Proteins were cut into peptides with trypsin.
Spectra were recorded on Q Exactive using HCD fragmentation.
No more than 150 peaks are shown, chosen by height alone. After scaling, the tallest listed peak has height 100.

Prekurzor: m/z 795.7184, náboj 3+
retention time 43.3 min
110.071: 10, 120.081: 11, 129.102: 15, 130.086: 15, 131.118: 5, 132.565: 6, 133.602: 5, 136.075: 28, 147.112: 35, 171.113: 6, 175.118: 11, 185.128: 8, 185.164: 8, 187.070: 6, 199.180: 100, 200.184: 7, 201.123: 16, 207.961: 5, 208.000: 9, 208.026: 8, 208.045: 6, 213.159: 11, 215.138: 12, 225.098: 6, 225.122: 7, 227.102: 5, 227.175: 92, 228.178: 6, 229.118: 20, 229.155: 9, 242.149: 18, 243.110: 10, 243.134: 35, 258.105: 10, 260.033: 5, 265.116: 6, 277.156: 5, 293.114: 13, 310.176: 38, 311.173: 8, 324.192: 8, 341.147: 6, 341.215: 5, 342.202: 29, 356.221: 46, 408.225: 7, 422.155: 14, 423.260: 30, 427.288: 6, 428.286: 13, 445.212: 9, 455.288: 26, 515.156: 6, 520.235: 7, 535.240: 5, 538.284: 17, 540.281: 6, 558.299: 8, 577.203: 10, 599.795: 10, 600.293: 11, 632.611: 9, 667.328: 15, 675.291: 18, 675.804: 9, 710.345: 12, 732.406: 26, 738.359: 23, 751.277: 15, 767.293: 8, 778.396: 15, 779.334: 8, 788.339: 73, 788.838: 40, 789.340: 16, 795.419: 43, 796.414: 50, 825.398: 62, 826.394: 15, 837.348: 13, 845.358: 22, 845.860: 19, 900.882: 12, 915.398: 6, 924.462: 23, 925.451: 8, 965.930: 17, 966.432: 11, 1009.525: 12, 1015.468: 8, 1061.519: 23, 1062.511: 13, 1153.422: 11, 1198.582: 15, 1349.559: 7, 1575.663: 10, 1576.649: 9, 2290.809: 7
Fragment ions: 147.112 (y1 +K); 310.176 (y2 +Y); 423.260 (y3 +L); 538.284 (y4 +D); 667.328 (y5 +E); 738.359 (y6 +A); 825.398 (y7 +S); 924.462 (y8 +V); 1061.519 (y9 +H); 1198.582 (y10 +H); 599.795 (y10(2+)); 1349.559 (y11 +C[Trioxidation]); 675.291 (y11(2+)); 1575.663 (y13 +PE); 788.339 (y13(2+)); 845.358 (y14(2+) +N); 965.930 (y16(2+) +LQ); 1015.468 (y17(2+) +V); 227.175 (b2 +IL); 356.221 (b3 +E); 455.288 (b4 +V); 129.102 (y1-H2O); 130.086 (y1-NH3); 779.334 (y13-H2O(2+)); 900.882 (y15-NH3(2+)); 199.180 (a2); 427.288 (a4); 185.164 (internal-VL-CO); 201.123 (internal-EV-CO); 213.159 (internal-VL); 215.138 (internal-LE-CO); 225.122 (internal-LE-H2O); 227.102 (internal-PE); 229.118 (internal-EV); 242.149 (internal-LQ); 243.110 (internal-QN); 243.134 (internal-LE); 277.156 (internal-LY); 324.192 (internal-LEV-H2O); 341.147 (internal-NPE); 341.215 (internal-VLQ); 342.202 (internal-LEV); 515.156 (internal-PEC[Trioxidation]H); 751.277 (internal-PEC[Trioxidation]HHV); 110.071 (imm(H)); 136.075 (imm(Y)); 200.184 (a2+i); 228.178 (b2+i); 600.293 (y10(2+)+i); 788.838 (y13(2+)+i); 789.340 (y13(2+)+2i); 826.394 (y7+i); 845.860 (y14(2+)+i); 966.432 (y16(2+)+i)
Assignment: ILEVLQNPEC[Trioxidation]HHVSAEDLYK [90%]
PTMs: trioxidation on C10; Chemical formula: C103H161N27O36S; Calculated monoisotopic mass: 2384.1318 Da; Error: +0.6 ppm; Share of listed intensity explained: 71%; Cleavages seen: 16 of 19; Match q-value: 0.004; Precursor neutral mass: 2384.133 Da